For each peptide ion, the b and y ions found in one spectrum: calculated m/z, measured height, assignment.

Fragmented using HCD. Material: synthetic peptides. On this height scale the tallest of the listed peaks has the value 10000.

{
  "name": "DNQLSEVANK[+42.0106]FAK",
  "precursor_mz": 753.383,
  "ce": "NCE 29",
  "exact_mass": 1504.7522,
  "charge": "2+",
  "mz_array": [147.113, 218.150, 230.077, 358.136, 365.218, 471.220, 535.324, 558.252, 638.848, 649.367, 687.294, 720.404, 786.363, 819.472, 948.515, 1035.547, 1141.548, 1148.631, 1276.690],
  "intensity_array": [500, 600, 1600, 5098, 900, 1500, 700, 300, 100, 1500, 200, 4099, 200, 3000, 2700, 10000, 200, 3601, 200],
  "assignment": ["y1", "y2", "b2", "b3", "y3", "b4", "y4", "b5", "y11++", "y5", "b6", "y6", "b7", "y7", "y8", "y9", "b10", "y10", "y11"]
}

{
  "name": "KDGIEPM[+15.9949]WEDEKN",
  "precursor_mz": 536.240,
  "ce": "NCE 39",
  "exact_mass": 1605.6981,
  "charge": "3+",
  "mz_array": [133.061, 244.129, 261.156, 272.142, 301.151, 320.669, 390.198, 414.235, 484.195, 505.225, 543.277, 634.268, 640.330, 787.365, 820.347, 967.383],
  "intensity_array": [3845, 3077, 3077, 385, 385, 577, 1923, 1923, 385, 1923, 10000, 1539, 961, 1346, 1346, 385],
  "assignment": ["y1", "b2", "y2", "b5++", "b3", "b6++", "y3", "b4", "y7++", "y4", "b5", "y5", "b6", "b7", "y6", "y7"]
}

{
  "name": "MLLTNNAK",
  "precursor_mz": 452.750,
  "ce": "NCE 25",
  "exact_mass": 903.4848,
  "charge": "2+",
  "mz_array": [147.113, 245.132, 330.687, 358.216, 387.229, 446.236, 547.283, 660.367, 773.452],
  "intensity_array": [500, 4099, 500, 400, 100, 600, 3101, 10000, 2400],
  "assignment": ["y1", "b2", "y6++", "b3", "y7++", "y4", "y5", "y6", "y7"]
}

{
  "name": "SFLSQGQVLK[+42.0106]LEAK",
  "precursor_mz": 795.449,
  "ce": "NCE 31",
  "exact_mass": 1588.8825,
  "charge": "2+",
  "mz_array": [147.113, 218.150, 235.108, 347.193, 348.192, 435.224, 460.277, 563.282, 620.304, 621.856, 630.382, 678.398, 743.466, 748.362, 842.535, 847.431, 960.515, 970.593, 1027.615, 1155.673, 1242.705, 1243.704, 1355.789],
  "intensity_array": [1100, 2600, 10000, 2000, 2900, 700, 3799, 200, 200, 200, 4800, 500, 5200, 600, 3701, 300, 200, 1200, 8501, 2300, 6099, 1300, 900],
  "assignment": ["y1", "y2", "b2", "y3", "b3", "b4", "y4", "b5", "b6", "y11++", "y5", "y12++", "y6", "b7", "y7", "b8", "b9", "y8", "y9", "y10", "y11", "b11", "y12"]
}